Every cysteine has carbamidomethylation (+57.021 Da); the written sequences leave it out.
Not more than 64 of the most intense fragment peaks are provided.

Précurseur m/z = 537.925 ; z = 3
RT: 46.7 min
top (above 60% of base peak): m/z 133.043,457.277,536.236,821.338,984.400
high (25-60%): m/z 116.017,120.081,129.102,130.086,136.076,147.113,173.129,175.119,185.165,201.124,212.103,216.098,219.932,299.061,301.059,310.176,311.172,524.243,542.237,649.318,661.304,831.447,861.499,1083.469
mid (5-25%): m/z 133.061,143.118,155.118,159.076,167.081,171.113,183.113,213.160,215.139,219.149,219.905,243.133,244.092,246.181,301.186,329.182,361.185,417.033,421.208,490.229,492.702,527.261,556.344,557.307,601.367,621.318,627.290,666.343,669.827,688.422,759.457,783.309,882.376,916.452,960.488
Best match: LSSAGLVYCHYGER
Probability: 0.99
Next best: none close
Mods: only the fixed ones; Elemental formula: C70H106N20O22S; Calculated mass: 1610.7511 Da; Matched intensity: 38%; Bonds covered: 9 of 13; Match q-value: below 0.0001; Precursor neutral mass: 1610.753 Da; Stretches of unproven order: L1-S2, S3-A4, G5-L6, G12-E13
Identified fragments:
133.04: immonium C(cam)
136.08: immonium Y
173.13: a2
175.12: y1
183.11: b2-H2O
201.12: b2
216.10: internal-SAG
329.18: internal-SAGL
361.19: y3
492.70: y7^2
524.24: y4
542.24: y8^2
627.29: y10^2
661.30: y5
821.34: y6
984.40: y7
1083.47: y8
Probable co-eluting peptide: KYEDICPSTHNMDVPNVK (4+, m/z 537.50): y1 147.11, y2 246.18, b3 421.21, y4 457.28, b4 536.24, y5 556.34, b5 649.32, y8 916.45

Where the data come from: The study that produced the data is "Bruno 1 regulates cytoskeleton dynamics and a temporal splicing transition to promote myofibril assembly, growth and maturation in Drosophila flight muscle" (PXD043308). Material from Drosophila melanogaster was analysed. Conditions of this sample: material: flight muscle. For digestion, trypsin was used. Mass spectrometer: Q Exactive HF. Fragmentation method: HCD.